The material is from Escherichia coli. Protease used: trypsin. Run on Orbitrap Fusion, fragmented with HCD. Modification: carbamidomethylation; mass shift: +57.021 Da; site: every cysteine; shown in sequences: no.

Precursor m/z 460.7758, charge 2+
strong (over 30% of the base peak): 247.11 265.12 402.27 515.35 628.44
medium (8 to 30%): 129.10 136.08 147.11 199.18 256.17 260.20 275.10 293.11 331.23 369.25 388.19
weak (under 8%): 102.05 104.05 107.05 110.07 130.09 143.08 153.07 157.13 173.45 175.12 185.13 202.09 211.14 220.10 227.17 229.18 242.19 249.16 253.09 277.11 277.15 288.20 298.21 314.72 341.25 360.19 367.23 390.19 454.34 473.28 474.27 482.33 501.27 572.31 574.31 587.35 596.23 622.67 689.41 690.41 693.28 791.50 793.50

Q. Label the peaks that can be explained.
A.
147.11	y1+
260.20	y2+
331.23	y3+
402.27	y4+
515.35	y5+
628.44	y6+
314.72	y6++
791.50	y7+
293.11	b2+
129.10	y1-H2O+
130.09	y1-NH3+
242.19	y2-H2O+
275.10	b2-H2O+
388.19	b3-H2O+
501.27	b4-H2O+
572.31	b5-H2O+
102.05	a1+
265.12	a2+
143.08	internal-AA
157.13	internal-IA-CO
185.13	internal-IA
199.18	internal-LI-CO
227.17	internal-LI
249.16	internal-YL-CO
256.17	internal-IAA
277.15	internal-YL
298.21	internal-LIA
369.25	internal-LIAA
136.08	Y immonium

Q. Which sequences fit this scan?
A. EYLIAALK
Match confidence: very strong